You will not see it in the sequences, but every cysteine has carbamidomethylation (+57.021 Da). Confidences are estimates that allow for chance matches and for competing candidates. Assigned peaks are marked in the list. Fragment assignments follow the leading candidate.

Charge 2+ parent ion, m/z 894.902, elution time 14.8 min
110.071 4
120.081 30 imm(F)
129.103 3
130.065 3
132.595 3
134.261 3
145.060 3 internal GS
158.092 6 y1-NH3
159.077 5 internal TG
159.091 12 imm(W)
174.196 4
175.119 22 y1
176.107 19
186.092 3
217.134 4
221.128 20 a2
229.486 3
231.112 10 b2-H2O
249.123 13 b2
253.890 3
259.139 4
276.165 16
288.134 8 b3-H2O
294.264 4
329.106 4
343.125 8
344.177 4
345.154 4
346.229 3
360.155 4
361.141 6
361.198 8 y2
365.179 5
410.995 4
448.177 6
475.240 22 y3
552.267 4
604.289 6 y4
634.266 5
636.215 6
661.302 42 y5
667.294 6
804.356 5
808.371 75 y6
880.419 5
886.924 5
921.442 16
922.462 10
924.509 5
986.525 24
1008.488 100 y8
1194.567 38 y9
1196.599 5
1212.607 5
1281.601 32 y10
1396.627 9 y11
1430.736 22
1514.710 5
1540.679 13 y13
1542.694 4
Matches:
1) FTGSDSWSIFGENWR | high, 99%
PTMs: none
Backbone bonds with an ion: 11 of 14
Observed mass: 1787.789 Da

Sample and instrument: Digested with trypsin. The mass spectrometer was Orbitrap Fusion Lumos.